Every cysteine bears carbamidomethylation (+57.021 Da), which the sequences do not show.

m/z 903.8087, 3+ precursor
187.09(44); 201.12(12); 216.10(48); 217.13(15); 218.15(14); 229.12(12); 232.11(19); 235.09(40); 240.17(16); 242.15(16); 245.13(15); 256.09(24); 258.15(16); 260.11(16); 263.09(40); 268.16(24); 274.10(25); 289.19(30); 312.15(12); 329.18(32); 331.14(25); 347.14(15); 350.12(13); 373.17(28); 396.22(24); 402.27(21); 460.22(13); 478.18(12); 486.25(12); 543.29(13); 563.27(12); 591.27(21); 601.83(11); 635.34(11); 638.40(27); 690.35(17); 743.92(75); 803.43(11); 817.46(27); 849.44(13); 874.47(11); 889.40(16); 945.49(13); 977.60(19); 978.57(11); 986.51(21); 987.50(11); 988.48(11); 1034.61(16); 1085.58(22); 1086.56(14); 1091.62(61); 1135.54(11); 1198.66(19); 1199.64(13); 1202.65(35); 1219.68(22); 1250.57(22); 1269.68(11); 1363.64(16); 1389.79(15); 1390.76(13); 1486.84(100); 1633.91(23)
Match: MMSQLLDSAVFPGIQGGPLEHVIAAK (0.99)
Chemical formula: C121H197N31O35S2
Monoisotopic mass: 2708.4030 Da
Error: +0.5 ppm
Backbone bonds with an ion: 14 of 25
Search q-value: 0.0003
Residues whose order the peaks leave open: L6-V10, G13-I14, G17-E20, H21-V22, A25-K26
Fragment ions: 1486.84 (y15); 743.92 (y15^2); 1091.62 (y11); 216.10 (SQ internal); 263.09 (b2); 235.09 (a2); 1202.65 (y12-17); 329.18 (SQL internal); 289.19 (y3); 373.17 (DSAV internal); 817.46 (y16^2); 638.40 (y6); 274.10 (DSA internal); 256.09 (DSA-18 internal); 268.16 (PGI internal); 396.22 (PGIQ internal); 1633.91 (y16); 1219.68 (y12); 591.27 (b5); 402.27 (y4); 258.15 (SAV internal); 242.15 (QL internal); 1034.61 (y10); 347.14 (MSQ internal); 217.13 (FP-28 internal); 245.13 (FP internal); 1389.79 (y14); 218.15 (y2); 460.22 (MSQL internal); 350.12 (b3); 201.12 (y2-17); 478.18 (b4); 229.12 (LD internal); 563.27 (a5); 601.83 (y12-17^2)

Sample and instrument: Proteolysis was carried out with trypsin. The instrument was Q Exactive HF.